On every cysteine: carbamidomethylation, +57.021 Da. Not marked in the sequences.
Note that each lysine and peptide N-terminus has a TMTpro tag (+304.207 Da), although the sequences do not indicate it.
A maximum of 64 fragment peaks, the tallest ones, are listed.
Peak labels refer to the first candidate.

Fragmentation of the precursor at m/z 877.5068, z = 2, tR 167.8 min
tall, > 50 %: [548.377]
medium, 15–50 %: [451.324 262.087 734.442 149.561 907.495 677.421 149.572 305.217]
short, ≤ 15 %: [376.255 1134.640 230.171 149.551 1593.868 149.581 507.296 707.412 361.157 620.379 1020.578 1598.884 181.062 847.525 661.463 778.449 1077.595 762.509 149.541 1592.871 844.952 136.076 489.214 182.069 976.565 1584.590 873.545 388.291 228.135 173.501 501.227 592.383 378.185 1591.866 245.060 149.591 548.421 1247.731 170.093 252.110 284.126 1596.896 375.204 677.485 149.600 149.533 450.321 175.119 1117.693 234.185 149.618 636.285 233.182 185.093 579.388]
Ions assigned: y1 +K = 451.324 | y3 +PE = 677.421 | y4 +G = 734.442 | y5 +L = 847.525 | y6 +E = 976.565 | y8 +SA = 1134.640 | y9 +L = 1247.731 | b1 +A = 376.255 | b2 +M = 507.296 | b3 +L = 620.379 | b4 +S = 707.412 | b5 +A = 778.449 | b6 +E = 907.495 | b7 +L = 1020.578 | b8 +G = 1077.595 | a3 = 592.383 | int(GPE) = 284.126 | intact tag = 305.217
Assignment: AMLSAELGPEK (confidence 99%)
Mods: only the fixed ones
Molecular formula: C65[13C]14H134N14[15N]4O23S
Precursor mass error: +2.8 ppm
Bonds covered: 9 of 10
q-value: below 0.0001
Protein's organism: Mus musculus
Neutral mass: 1752.999 Da
Residues the ladder does not order: P9-E10

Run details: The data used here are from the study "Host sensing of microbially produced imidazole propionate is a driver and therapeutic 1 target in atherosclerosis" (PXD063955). The origin of the sample is Mus musculus. Digested with trypsin. Fragmentation by HCD; spectra measured on Orbitrap Fusion.